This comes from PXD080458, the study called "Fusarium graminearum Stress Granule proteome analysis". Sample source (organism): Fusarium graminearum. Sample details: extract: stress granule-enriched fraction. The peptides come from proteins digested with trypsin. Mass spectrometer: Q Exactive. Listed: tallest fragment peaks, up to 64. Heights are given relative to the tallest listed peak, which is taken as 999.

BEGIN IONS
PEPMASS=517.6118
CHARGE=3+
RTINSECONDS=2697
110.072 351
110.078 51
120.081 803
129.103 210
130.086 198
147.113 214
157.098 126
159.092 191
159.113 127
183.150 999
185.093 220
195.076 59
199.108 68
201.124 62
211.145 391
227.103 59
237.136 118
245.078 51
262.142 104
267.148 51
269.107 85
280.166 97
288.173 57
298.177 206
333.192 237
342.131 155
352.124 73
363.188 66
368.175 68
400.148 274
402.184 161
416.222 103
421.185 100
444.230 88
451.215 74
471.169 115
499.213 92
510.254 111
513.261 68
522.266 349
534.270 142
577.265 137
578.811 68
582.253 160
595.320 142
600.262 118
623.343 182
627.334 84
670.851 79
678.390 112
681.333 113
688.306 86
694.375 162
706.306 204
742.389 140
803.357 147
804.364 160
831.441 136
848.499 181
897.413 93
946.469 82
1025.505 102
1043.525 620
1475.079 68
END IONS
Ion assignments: y1 = 147.113; y2 = 262.142; y3 = 363.188; y4 = 510.254; y5 = 623.343; y6 = 694.375; y7 = 831.441; y7++ = 416.222; y8 = 946.469; y9 = 1043.525; y9++ = 522.266; y10++ = 578.811; y11++ = 627.334; y12++ = 670.851; b2 = 211.145; b3 = 298.177; y1-H2O = 129.103; y1-NH3 = 130.086; y9-H2O = 1025.505; y9-H2O++ = 513.261; b3-H2O = 280.166; a2 = 183.150; SP-CO internal = 157.098; SP internal = 185.093; LS internal = 201.124; PDHA internal = 421.185; PDHAL internal = 534.270; immonium H = 110.072; immonium F = 120.081
First choice: PLSPLPDHALFTDK
Match confidence: near certain
Formula: C72H111N17O21; Calculated mass: 1549.8140 Da; Precursor error: -0.3 ppm; Explained intensity: 61%; Backbone bonds with an ion: 12 of 13; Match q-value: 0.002